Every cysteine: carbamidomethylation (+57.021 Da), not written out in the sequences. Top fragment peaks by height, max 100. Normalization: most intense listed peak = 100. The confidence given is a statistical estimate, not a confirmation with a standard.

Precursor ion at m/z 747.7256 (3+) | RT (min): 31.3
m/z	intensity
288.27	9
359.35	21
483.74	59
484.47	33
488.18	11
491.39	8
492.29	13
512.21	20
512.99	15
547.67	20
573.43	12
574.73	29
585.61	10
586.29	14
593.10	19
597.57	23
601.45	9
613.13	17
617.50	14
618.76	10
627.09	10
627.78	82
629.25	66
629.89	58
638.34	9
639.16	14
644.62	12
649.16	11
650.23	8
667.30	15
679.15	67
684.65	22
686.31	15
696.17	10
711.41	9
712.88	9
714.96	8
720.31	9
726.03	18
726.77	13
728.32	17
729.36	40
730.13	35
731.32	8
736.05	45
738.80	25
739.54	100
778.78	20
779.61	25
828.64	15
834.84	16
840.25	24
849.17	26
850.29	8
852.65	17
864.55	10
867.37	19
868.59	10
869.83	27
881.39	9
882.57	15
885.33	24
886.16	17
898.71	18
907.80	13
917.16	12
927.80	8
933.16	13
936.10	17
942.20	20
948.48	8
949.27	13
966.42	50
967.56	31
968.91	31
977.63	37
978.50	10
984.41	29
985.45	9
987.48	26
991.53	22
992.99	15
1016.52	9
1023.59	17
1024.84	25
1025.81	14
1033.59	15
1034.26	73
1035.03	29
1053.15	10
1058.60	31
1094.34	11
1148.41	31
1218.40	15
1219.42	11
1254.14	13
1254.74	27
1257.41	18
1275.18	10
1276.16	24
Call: EQLGGTVTVVSM(ox)GPPQADVALR
Confidence: 0.99
Mods: oxidation on M12; Monoisotopic mass: 2240.1471 Da; Precursor error: +3.5 ppm; Bonds covered: 13 of 21; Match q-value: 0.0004; Organism: Anaerotignum neopropionicum; Measured neutral mass: 2240.155 Da; Stretches of unproven order: E1-L3, G4-T6, P14-A17, D18-V19
Peak identities:
m/z 288.27: y2+
m/z 359.35: y3+
m/z 483.74: y9++
m/z 573.43: y5+
m/z 585.61: y11++
m/z 586.29: b6+
m/z 629.25: y12++
m/z 638.34: b13++
m/z 667.30: b7-H2O+
m/z 679.15: y13++
m/z 728.32: y14++
m/z 778.78: y15++
m/z 828.64: y16++
m/z 834.84: b17++
m/z 867.37: b9-H2O+
m/z 885.33: b9+
m/z 886.16: b9+ isotope
m/z 936.10: y19++
m/z 942.20: b19++
m/z 948.48: y9-H2O+
m/z 966.42: y9+
m/z 967.56: y9+ isotope
m/z 977.63: b20++
m/z 984.41: b10+
m/z 985.45: b10+ isotope
m/z 1023.59: y10+
m/z 1034.26: b21++
m/z 1218.40: b12+
m/z 1219.42: b12+ isotope

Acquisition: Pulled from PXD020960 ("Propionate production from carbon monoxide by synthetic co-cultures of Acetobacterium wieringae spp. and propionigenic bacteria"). Species in the dataset: Acetobacterium wieringae and Anaerotignum neopropionicum DSM 3847. Cell pellets lysed in SDS buffer with sonication; 60 µg protein run shortly on SDS-PAGE, lane cut into four slices, reduced, alkylated, in-gel trypsin digested, C18 cleanup; nanoLC C18 reversed phase, LTQ-Orbitrap XL positive mode, data-dependent CID MS/MS, label-free quantitation. Recorded for this sample: strain: Acetobacterium wieringae strain JM + Anaerotignum neopropionicum DSM 3847; material: cell pellet; treatment: carbon monoxide with 20 mM acetate; medium: basal medium with 1 mM formate, 0.1 g/L yeast extract, 20 mM acetate, CO/N2/CO2 (50:30:20) headspace; time: day 15; extract: SDS lysate, in-gel trypsin digest; fraction: gel slice 2. Digestion of the proteins employed trypsin. The technique used to fragment the peptides was CID. The fragment scans are low resolution (about ±0.5 m/z).